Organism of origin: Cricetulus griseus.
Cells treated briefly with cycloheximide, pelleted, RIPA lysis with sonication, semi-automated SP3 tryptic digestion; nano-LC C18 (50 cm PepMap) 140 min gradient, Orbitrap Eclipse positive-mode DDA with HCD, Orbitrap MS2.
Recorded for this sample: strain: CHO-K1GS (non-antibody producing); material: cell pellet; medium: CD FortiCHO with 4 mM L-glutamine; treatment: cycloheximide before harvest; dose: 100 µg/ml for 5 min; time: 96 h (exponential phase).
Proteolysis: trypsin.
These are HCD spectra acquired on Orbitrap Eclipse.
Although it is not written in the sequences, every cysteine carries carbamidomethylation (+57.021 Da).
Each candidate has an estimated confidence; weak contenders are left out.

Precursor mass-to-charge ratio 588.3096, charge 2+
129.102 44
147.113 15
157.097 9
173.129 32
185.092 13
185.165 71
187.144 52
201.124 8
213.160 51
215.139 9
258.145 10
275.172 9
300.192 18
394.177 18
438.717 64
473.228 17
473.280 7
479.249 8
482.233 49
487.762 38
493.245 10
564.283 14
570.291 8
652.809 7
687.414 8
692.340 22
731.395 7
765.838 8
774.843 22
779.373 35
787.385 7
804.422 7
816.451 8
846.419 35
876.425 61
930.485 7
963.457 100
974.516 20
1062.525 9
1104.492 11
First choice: IVSPSGAAVSCK
Confidence: high
Elemental formula: C49H86N14O17S | Theoretical neutral mass: 1174.6016 Da | Precursor mass error: +2.6 ppm | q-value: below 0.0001 | Observed mass: 1174.605 Da | Order taken from the database: G6-A7, S10-C11
Peaks accounted for:
963.457  y10
185.165  a2
438.717  y9^2
876.425  y9
213.160  b2
482.233  y10^2
129.102  y1-H2O
779.373  y8
692.340  y7
394.177  y3
300.192  b3
473.228  y10-H2O^2
147.113  y1
564.283  y5
185.092  int SP
493.245  y4
258.145  int AVS
157.097  int SP-CO
1062.525  y11
Apparently also in the isolation window: SLKDEDVLQK (2+, m/z 587.82): b2 201.124, y2 275.172, y6 731.395, b7 787.385, y7 846.419, y8 974.516